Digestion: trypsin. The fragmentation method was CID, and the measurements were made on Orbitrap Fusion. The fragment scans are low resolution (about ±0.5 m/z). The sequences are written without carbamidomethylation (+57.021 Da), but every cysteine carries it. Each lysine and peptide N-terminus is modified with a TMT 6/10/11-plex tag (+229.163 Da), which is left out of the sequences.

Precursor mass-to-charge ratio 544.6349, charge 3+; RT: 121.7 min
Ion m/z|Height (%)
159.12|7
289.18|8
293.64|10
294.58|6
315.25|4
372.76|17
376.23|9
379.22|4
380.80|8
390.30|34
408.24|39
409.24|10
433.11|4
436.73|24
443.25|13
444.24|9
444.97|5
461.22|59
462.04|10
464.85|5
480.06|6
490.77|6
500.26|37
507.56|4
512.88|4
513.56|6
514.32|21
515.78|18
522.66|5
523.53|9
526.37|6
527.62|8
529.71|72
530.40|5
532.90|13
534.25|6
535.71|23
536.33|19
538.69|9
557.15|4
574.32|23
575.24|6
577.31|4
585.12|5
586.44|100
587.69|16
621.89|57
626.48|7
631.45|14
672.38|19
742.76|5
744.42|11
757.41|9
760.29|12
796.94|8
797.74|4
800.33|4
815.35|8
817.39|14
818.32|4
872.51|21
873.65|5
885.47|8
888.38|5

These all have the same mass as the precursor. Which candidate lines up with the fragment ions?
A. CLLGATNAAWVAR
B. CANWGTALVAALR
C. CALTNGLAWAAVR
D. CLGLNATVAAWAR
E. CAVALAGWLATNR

CAVALAGWLATNR, candidate E.

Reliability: 99%
Fragment ions: 289.18 [y2 +NR] | 574.32 [y5 +LAT] | 760.29 [y6 +W] | 380.80 [y6^2] | 817.39 [y7 +G] | 888.38 [y8 +A] | 444.97 [y8^2] | 631.45 [b4] | 744.42 [b5 +L] | 815.35 [b6 +A] | 408.24 [b6^2] | 872.51 [b7 +G] | 436.73 [b7^2] | 529.71 [b8^2 +W] | 672.38 [b11^2 +LAT] | 390.30 [y3 or b1] | 443.25 [b2-18 or y4-18] | 461.22 [y4 or b2] | 586.44 [y11^2 or b9^2] | 621.89 [y12^2 or b10^2] | 538.69 [parent-18^3] | 159.12 [imm(W)] | 575.24 [y5+i] | 818.32 [y7+i] | 873.65 [b7+i]